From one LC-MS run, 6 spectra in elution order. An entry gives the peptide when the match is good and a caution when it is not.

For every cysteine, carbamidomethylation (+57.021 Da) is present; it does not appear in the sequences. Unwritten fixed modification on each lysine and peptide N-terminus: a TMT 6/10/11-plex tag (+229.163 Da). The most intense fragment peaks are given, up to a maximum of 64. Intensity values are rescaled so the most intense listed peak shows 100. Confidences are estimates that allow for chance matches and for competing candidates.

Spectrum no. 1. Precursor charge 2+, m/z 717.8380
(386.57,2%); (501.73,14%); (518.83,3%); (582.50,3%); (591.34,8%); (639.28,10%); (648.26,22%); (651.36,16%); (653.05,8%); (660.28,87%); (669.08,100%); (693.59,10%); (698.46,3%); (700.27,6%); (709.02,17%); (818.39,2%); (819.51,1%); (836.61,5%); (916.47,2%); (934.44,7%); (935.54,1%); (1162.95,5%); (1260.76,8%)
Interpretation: RDSAS(ph)YRDR
Confidence: 45%
Other candidates: RDS(ph)ASYRDR [35%]; RDSASY(ph)RDR [10%]
Protein: Probable ATP-dependent RNA helicase DDX17 (DDX17, Q92841)
Interpreted peaks, assuming the first:
- parent-H3PO4^2, 669.08
- parent-H2O^2, 709.02
- b2, 501.73
- b8, 1260.76
- y4-H2O, 591.34
- y7, 934.44
- b8-H3PO4, 1162.95
- y7-H3PO4, 836.61
- b1, 386.57
- y7-H2O, 916.47
- y7 13C, 935.54

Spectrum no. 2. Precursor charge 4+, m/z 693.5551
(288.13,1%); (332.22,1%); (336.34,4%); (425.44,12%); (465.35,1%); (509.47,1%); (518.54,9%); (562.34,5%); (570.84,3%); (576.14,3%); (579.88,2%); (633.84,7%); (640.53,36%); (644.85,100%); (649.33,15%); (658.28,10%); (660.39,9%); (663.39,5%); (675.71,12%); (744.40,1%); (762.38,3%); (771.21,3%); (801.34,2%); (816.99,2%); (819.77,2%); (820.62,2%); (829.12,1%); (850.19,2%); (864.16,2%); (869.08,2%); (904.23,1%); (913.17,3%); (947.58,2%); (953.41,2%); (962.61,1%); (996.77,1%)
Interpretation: ERREEQT(ph)DTS(ph)DGESVTHHIR
Confidence: 30%
Other candidates: ERREEQTDT(ph)S(ph)DGESVTHHIR [25%]; ERREEQTDTS(ph)DGES(ph)VTHHIR [15%]; ERREEQT(ph)DT(ph)SDGESVTHHIR [10%]
Protein: Guanine nucleotide-binding protein-like 1 (GNL1, P36915)
Interpreted peaks, assuming the first:
- y3 or y7^2, 425.44
- y16^3, 658.28
- y9^2, 518.54
- y4, 562.34
- y5, 663.39
- b3^2, 336.34
- y10^2, 576.14
- b7-H3PO4^2, 570.84
- b11^2, 869.08

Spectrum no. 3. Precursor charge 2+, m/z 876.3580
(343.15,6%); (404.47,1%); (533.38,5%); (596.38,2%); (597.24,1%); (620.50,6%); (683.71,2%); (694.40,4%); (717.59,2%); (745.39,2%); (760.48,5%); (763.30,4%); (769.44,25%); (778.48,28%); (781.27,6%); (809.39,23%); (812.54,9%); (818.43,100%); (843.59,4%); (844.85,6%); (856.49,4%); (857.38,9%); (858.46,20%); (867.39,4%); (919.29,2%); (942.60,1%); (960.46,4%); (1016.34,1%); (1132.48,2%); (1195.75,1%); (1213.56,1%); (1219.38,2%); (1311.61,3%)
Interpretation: SSESPSSS(ph)PSS(ph)PAR
Confidence: 30%
Other candidates: SSESPSS(ph)SPSS(ph)PAR [25%]; SSESPS(ph)SSPSS(ph)PAR [15%]; SSESPSSS(ph)PS(ph)SPAR [5%]
Interpreted peaks, assuming the first:
- b4, 620.50
- y3, 343.15
- b3, 533.38
- y6, 694.40
- y7-H3PO4, 763.30
- parent-H2O^2, 867.39
- b8-H3PO4, 960.46
- b11-H3PO4, 1311.61
- y6-H3PO4, 596.38
- y10, 1132.48

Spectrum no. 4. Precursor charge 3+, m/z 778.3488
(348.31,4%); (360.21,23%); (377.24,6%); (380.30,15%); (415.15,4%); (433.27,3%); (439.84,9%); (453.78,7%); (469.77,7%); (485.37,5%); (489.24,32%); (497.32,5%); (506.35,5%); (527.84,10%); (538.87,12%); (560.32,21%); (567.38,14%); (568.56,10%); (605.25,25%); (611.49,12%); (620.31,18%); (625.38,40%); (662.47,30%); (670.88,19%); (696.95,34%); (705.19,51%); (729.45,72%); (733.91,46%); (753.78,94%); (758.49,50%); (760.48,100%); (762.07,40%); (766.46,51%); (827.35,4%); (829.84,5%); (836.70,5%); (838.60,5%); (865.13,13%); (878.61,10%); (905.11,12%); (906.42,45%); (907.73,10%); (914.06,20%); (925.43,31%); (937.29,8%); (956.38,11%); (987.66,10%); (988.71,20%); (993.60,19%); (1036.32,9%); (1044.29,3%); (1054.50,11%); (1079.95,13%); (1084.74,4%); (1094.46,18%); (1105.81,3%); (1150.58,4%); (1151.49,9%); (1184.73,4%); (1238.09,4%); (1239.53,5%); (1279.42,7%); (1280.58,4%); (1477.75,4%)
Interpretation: M(ox)EVGPFSTGQES(ph)PTAENAR
Confidence: 98%
Formula: C91[13C]4H151N25[15N]O38PS | Theoretical neutral mass: 2332.0245 Da | Bonds covered: 14 of 18 | Protein: Ribosomal biogenesis protein LAS1L (LAS1L, Q9Y4W2) | Stretches of unproven order: G4-F6, P13-T14, N17-A18
Interpreted peaks:
- b11^2, 705.19
- y7, 758.49
- b6, 906.42
- y4, 489.24
- y8, 925.43
- b3, 605.25
- y3, 360.21
- y5, 560.32
- b15-H2O^2, 914.06
- y12^2, 670.88
- b7, 993.60
- y11^2, 620.31
- b8, 1094.46
- b9-H2O^2, 567.38
- y16^2, 865.13
- b18^2, 1079.95
- y11-H2O^2, 611.49
- y9-H3PO4, 956.38
- y9, 1054.50
- y9^2, 527.84
- b16^2, 987.66
- b14-H2O^2 or a6, 878.61
- b9, 1151.49
- b1, 377.24
- b2, 506.35
- b14-H3PO4^2, 838.60
- y11, 1239.53
- b12-H3PO4, 1477.75

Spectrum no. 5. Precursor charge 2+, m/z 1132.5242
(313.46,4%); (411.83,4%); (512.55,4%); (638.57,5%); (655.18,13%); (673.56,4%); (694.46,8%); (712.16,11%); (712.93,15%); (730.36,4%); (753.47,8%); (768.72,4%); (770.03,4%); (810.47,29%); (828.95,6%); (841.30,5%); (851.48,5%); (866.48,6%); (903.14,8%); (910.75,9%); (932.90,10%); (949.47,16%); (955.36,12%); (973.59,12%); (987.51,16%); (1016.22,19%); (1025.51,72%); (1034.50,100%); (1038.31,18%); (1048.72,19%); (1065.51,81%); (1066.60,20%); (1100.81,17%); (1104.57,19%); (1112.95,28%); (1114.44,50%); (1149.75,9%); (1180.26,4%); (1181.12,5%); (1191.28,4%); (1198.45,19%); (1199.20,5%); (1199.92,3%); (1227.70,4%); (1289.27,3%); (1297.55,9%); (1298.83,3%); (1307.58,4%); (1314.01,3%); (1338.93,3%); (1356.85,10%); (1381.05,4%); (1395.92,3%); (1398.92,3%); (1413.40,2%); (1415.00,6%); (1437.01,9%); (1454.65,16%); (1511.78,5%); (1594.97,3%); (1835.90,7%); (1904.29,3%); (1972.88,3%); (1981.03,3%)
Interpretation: S(ph)IQDLTVTGTEPGQVSS(ph)R
Confidence: 50%
Other candidates: S(ph)IQDLTVTGTEPGQVS(ph)SR [45%]
Protein: Mitogen-activated protein kinase kinase kinase 7 (MAP3K7, O43318)
Interpreted peaks, assuming the first:
- y7, 810.47
- b7-H2O, 1048.72
- y11, 1198.45
- a7, 1038.31
- b11, 1454.65
- b6-H2O, 949.47
- b4-H3PO4, 655.18
- y7-H3PO4, 712.16
- b11-H3PO4, 1356.85
- b8-H2O, 1149.75
- y12, 1297.55
- b4, 753.47
- b15, 1835.90
- y16-H3PO4^2, 828.95
- b5, 866.48
- y8-H3PO4, 841.30
- y14, 1511.78
- b10-H2O, 1307.58
- b10-H3PO4, 1227.70

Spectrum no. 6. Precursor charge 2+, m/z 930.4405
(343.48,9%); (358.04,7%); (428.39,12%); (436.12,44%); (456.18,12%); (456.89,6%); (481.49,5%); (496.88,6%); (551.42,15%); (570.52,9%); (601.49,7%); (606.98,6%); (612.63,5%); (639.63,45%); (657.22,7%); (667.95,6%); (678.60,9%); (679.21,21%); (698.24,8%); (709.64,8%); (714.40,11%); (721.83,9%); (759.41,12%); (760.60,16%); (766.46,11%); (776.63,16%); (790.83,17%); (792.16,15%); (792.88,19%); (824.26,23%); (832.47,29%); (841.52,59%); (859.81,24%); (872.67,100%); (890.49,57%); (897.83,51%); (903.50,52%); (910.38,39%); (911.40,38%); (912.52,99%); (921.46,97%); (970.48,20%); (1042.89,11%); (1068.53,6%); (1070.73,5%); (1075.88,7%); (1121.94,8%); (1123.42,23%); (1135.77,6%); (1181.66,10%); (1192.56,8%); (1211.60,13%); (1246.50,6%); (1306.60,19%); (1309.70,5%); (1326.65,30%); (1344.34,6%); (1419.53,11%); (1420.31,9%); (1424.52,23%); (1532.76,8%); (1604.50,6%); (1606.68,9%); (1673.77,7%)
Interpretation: LINS(ph)SDELQDNFR
Confidence: 65%
Other candidates: LINSS(ph)DELQDNFR [30%]
Protein: Myotubularin-related protein 12 (MTMR12, Q9C0I1)
Interpreted peaks, assuming the first:
- y3, 436.12
- b10-H3PO4, 1326.65
- b10, 1424.52
- y9, 1123.42
- b5, 824.26
- y5, 679.21
- b7-H3PO4, 970.48
- y11-H3PO4, 1306.60
- y6, 792.16
- b9-H3PO4, 1211.60
- b2, 456.18
- a2, 428.39
- y12^2, 759.41
- y12-H3PO4, 1419.53
- y10-H3PO4, 1192.56
- b7, 1068.53
- b9, 1309.70

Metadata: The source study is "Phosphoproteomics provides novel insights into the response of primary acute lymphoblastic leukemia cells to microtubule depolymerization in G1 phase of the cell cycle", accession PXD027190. The sample analysed here came from Homo sapiens. Sample details: strain: ALL-5 primary acute lymphoblastic leukemia cells; material: cells (G1 phase, elutriated); health: acute lymphoblastic leukemia; medium: Iscove's Modified Dulbecco's Medium with supplements; extract: phosphopeptide enriched (TiO2 and Fe-NTA). The digesting enzyme was trypsin. Spectrometer: Orbitrap Fusion Lumos. Expect fragment mass errors of up to 0.5 m/z.